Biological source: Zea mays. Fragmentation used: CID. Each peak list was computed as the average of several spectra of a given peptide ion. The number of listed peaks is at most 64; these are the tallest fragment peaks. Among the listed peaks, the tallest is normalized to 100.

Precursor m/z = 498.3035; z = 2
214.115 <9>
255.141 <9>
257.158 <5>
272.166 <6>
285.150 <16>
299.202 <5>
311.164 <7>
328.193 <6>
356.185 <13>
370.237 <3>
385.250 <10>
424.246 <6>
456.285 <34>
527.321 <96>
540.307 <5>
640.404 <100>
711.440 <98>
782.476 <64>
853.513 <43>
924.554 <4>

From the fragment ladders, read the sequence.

The precursor, m/z 498.3035 with charge state 2+, has neutral mass 994.592 Da.

y ions in order from the C-terminus, measured from water plus a proton (19.018):
y2 272.166: +253.148 = a gap consistent with P + R
y3 385.250: +113.084 = L/I
y4 456.285: +71.035 = A
y5 527.321: +71.036 = A
y6 640.404: +113.083 = L/I
y7 711.440: +71.036 = A
y8 782.476: +71.036 = A
y9 853.513: +71.037 = A
y10 924.554: +71.041 = A
Remainder from the last y ion to MH+: 71.05 = A

For the b series, read from the N-terminus and start from a proton (1.007):
b? 214.115: +213.108 = a gap consistent with G + R, or N + V
b? 285.150: +71.035 = A
b? 356.185: +71.035 = A
b? 540.307: +184.122 = a gap consistent with A + L/I

That gives AAAAALAAL[gap 253.148]; these steps do not settle the rest. L stands for leucine or isoleucine, which have the same mass.

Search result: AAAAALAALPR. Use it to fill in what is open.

The gap of 253.148 is PR, calculated 253.154.
Total: 994.592 Da calculated, 994.592 Da from the precursor.

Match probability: 0.99
Ion assignments:
214.115,b3
255.141,y2-NH3
257.158,a4
272.166,y2
285.150,b4
328.193,a5
356.185,b5
385.250,y3
456.285,y4
527.321,y5
540.307,b7
640.404,y6
711.440,y7
782.476,y8
853.513,y9
924.554,y10